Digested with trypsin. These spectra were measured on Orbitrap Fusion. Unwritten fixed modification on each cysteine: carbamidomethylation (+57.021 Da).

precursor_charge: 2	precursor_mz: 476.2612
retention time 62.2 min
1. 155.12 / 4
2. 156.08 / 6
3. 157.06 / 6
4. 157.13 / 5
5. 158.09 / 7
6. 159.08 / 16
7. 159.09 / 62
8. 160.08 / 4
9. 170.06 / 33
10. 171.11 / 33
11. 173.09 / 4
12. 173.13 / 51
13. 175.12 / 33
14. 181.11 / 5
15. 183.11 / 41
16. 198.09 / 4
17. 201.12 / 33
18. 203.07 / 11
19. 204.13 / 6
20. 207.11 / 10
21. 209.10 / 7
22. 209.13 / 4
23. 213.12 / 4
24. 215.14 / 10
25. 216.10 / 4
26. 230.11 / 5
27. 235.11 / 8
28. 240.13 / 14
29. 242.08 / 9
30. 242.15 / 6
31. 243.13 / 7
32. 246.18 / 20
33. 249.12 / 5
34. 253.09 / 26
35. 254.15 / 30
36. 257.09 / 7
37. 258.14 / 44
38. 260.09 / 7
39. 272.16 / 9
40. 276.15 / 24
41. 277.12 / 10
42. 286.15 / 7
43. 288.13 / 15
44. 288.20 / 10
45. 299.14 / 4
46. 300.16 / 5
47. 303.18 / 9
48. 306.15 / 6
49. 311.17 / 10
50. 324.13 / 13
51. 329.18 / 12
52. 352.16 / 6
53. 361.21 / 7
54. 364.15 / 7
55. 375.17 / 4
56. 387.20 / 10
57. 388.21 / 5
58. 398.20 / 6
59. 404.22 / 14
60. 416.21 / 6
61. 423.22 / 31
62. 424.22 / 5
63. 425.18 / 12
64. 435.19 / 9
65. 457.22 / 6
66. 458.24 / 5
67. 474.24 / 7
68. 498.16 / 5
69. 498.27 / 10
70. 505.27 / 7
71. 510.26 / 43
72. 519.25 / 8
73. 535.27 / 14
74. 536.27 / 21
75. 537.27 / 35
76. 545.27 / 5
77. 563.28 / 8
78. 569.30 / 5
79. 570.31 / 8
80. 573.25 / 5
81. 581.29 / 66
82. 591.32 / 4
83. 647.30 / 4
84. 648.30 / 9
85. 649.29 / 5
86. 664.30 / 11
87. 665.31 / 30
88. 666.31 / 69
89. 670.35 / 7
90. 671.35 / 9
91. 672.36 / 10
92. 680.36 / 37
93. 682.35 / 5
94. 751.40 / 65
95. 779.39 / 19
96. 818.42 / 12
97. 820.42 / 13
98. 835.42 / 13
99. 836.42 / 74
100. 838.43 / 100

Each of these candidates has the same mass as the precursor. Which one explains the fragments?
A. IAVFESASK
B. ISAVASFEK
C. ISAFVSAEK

The answer is B. Per candidate, the matched b and y ions number 1 for A, 9 for B and 6 for C.

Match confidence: 99%
Assigned peaks:
* 173.13 = a2
* 183.11 = b2-H2O
* 201.12 = b2
* 242.15 = int AVA
* 254.15 = b3-H2O
* 258.14 = y2-H2O
* 272.16 = b3
* 276.15 = y2
* 288.13 = int ASF-H2O
* 306.15 = int ASF
* 364.15 = int SFE
* 423.22 = y3
* 435.19 = int ASFE
* 510.26 = y4
* 563.28 = y5-H2O
* 581.29 = y5
* 680.36 = y6
* 751.40 = y7
* 820.42 = y8-H2O
* 838.43 = y8